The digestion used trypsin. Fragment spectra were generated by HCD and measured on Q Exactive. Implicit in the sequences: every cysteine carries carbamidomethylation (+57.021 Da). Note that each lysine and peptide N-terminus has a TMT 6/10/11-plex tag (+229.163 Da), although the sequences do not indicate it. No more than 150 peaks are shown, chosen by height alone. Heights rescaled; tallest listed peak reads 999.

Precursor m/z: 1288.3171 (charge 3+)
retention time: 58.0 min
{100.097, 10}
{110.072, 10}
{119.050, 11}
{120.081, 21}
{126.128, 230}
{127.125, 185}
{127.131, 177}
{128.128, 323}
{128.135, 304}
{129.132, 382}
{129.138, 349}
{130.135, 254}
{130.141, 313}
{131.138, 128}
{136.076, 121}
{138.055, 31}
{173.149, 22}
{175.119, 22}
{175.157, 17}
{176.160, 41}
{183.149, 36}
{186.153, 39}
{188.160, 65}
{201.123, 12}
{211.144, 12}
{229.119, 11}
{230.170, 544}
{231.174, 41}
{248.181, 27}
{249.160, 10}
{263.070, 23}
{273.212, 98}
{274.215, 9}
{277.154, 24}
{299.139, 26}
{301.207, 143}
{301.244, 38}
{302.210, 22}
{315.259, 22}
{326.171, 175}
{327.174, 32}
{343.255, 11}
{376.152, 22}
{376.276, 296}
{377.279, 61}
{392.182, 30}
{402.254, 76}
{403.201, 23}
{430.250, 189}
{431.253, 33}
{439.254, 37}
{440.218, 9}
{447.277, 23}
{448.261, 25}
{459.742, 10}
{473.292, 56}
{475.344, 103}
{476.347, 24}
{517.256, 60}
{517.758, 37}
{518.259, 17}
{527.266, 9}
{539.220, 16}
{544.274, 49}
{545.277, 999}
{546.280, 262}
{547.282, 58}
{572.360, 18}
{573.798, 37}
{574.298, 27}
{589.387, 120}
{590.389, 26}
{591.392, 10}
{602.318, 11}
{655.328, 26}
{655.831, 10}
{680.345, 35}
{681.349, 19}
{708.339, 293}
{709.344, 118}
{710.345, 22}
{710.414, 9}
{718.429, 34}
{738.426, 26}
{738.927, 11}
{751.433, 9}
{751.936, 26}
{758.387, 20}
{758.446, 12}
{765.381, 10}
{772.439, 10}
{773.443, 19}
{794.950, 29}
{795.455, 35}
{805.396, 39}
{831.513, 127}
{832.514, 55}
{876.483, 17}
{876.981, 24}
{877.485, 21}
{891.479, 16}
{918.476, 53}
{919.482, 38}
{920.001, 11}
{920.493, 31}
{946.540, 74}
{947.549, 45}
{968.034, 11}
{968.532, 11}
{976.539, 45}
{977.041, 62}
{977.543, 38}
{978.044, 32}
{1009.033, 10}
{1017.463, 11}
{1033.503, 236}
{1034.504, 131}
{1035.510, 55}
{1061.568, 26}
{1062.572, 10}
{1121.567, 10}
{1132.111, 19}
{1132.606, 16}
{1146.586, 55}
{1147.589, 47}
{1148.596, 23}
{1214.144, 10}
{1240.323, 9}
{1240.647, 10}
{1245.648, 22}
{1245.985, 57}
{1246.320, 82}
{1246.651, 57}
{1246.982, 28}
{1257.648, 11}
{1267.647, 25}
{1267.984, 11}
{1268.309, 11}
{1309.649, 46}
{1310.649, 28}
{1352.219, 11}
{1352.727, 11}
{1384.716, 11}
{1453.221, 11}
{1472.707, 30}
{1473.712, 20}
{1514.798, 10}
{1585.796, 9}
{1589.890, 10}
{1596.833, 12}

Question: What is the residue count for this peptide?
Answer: Residue count: 26.

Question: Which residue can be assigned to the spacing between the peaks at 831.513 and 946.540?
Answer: Between the peaks lies a gap of 115.027, matching aspartate (D), for which the residue mass is 115.027.

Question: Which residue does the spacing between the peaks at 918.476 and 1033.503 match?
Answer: Taking the difference yields 115.027, in agreement with aspartate (D), residue mass 115.027.

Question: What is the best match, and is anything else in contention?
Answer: AEDYPIDLYYLM(+15.99)DLSYSM(+15.99)KDDLENVK
Assignment confidence: confident, 99%

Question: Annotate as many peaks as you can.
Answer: b(3) 545.28, whole tag 230.17, reporter ion 129.13, reporter ion 129.14, reporter ion 128.13, reporter ion 130.14, reporter ion 128.14, y(1) 376.28, b(4) 708.34, b(3) 13C 546.28, reporter ion 130.14, b(7) 1033.50, reporter ion 126.13, b(2) 430.25, reporter ion 127.13, reporter ion 127.13, internal PID 326.17, b(1) 301.21, b(7) 13C 1034.50, reporter ion 131.14, y(5) 831.51, immonium Y 136.08, y(3) 589.39, b(4) 13C 709.34, y(2) 475.34, a(1) 273.21, a(2) 402.25, y(6) 946.54, y(1) 13C 377.28, b(3) 13C2 547.28, internal KD 473.29, y(5) 13C 832.51, b(8) 1146.59, b(7) 13C2 1035.51, b(6) 918.48, b(8) 13C 1147.59, b(9) 1309.65, y(6) 13C 947.55, whole tag 13C 231.17, b(5) 805.40, b(6) 13C 919.48, internal PIDL 439.25, internal PI-28 183.15, a(4) 680.35, y(4) 718.43, b(2) 13C 431.25, internal PID 13C 327.17, b(6) 13C2 920.49, internal DLY 392.18, b(10) 1472.71, b(9) 13C 1310.65, y(3) 13C 590.39, y(7) 1061.57, internal LY 277.15, y(2) 13C 476.35, internal M(+15.99)D 263.07, b(8) 13C2 1148.60, b(4) 13C2 710.35, internal DYP 376.15, b(1) 13C 302.21, b(10) 13C 1473.71, a(4) 13C 681.35, y(3)-17 572.36, internal YLM(+15.99)D 539.22, internal LS 201.12, internal PI 211.14, internal ID 229.12, internal PIDLY 602.32, internal PIDLYY 765.38, y(7) 13C 1062.57, internal LY-28 249.16, y(3) 13C2 591.39, a(1) 13C 274.22, b(11) 1585.80, internal LYY 440.22, b(3)-18 527.27

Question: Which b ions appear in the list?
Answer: b1, b2, b3, b4, b5, b6, b7, b8, b9, b10 and b11.

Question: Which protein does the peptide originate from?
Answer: Integrin beta-1 (Itgb1, P09055), residues 138 to 163.

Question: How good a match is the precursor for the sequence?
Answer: A theoretical m/z of 1288.3136 puts the error at +2.7 ppm.

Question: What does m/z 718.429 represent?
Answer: The peak at m/z 718.429 is y(4): the last 4 residues (ENVK), charge 1+.